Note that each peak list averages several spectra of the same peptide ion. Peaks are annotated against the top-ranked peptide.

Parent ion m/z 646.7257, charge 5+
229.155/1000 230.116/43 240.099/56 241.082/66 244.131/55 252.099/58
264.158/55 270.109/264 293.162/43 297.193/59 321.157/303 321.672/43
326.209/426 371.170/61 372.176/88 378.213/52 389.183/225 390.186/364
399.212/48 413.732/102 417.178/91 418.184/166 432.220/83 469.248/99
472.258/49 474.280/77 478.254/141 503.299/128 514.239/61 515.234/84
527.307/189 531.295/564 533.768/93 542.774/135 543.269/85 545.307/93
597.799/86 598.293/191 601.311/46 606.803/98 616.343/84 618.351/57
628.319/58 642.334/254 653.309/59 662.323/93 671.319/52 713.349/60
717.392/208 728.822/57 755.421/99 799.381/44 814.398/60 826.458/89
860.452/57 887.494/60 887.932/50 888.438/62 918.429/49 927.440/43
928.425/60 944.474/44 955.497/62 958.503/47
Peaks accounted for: b4^2+ (244.131) | y4^2+ (264.158) | y5^2+ (321.672) | AQNG internal (371.170) | y6^2+ (378.213) | y7^2+ (413.732) | PGGIF internal (472.258) | y8^2+ (478.254) | y4 (527.307) | y9-H2O^2+ (533.768) | y9^2+ (542.774) | y9^2+ M+1 (543.269) | y10-H2O^2+ (597.799) | y10-NH3^2+ (598.293) | y10^2+ (606.803) | y5 (642.334) | y11-NH3^2+ (662.323) | y6 (755.421) | y7 (826.458) | y8 (955.497) | b9 (958.503)
Assignment: RCLNPGGIFVAQNGVCFLQQEEAIDSHRK
Confidence: 90%
Other possibilities: none found
Elemental formula: C139H221N43O42S2; Theoretical neutral mass: 3228.5921 Da; Intensity explained: 27%; Protein match: Polyamine aminopropyltransferase (speE, P09158); Location: 180-208; Organism: Escherichia coli; Order not fixed by the main ion series: R1-N4, P5-F9, V10-Q19, S26-K29

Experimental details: This one is from Escherichia coli. Method used for fragmentation: HCD.